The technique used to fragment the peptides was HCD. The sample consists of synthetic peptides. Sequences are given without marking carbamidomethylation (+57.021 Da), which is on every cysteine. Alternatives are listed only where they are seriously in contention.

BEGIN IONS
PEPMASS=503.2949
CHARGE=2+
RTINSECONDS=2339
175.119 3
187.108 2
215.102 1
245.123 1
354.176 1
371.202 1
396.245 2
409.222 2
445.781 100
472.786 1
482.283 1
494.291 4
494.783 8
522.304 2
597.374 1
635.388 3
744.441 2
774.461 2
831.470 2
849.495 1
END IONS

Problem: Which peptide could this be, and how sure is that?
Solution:
1. DVRLLFSR	0.99

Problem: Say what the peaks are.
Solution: 175.119 is y(1), 187.108 is a(2), 215.102 is b(2), 245.123 is y(2)-NH3, 354.176 is b(3)-NH3, 371.202 is b(3), 396.245 is y(6)++, 409.222 is y(3), 445.781 is y(7)++, 494.291 is precursor-H2O++, 494.783 is precursor-NH3++, 522.304 is y(4), 597.374 is b(5), 635.388 is y(5), 744.441 is b(6), 774.461 is y(6)-NH3, 831.470 is b(7)

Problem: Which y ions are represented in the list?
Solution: y1, y3, y4, y5, y6 and y7.